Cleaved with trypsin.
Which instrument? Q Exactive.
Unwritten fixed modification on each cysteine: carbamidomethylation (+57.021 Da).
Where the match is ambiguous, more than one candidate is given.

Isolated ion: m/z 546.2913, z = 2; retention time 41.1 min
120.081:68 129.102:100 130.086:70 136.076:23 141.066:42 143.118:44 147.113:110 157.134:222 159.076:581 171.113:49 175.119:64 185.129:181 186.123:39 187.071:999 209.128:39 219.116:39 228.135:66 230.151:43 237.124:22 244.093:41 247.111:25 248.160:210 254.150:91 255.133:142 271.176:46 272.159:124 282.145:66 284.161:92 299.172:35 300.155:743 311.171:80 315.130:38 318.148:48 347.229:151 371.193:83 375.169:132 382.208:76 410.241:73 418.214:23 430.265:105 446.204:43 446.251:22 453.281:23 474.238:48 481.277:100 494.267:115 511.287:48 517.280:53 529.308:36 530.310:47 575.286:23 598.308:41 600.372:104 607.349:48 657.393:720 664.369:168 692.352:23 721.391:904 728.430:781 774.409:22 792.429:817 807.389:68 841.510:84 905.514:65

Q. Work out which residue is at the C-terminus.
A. Lysine (K)

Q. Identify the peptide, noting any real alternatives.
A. DALAGGLM[+15.9949]VTK, probability 0.99

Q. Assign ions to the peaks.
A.
b2 187.071
y7 721.391
y8 792.429
y8-CH4SO 728.430
b3 300.155
y7-CH4SO 657.393
a2 159.076
int. AL-CO 157.134
y2 248.160
int. AL 185.129
y6 664.369
y3 347.229
int. GGLM[+15.9949] 375.169
a3 272.159
y4 494.267
y1 147.113
y4-CH4SO 430.265
y6-CH4SO 600.372
y1-H2O 129.102
y9-CH4SO 841.510
b4 371.193
y1-NH3 130.086
int. GGL 228.135
b3-H2O 282.145
y9 905.514
int. GL 171.113
y5 607.349
int. GLM[+15.9949] 318.148
int. GL-CO 143.118
y2-H2O 230.151
int. M[+15.9949]V-CO 219.116
int. LAGG 299.172
int. M[+15.9949]V 247.111

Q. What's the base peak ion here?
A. For m/z 187.071, the assignment is b2: the first 2 residues (DA), charge 1+.

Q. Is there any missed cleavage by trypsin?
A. Missed sites: 0.

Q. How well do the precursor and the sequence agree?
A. Calculation gives m/z 546.2919, hence an error of -1.1 ppm.

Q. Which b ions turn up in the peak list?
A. b2, b3 and b4.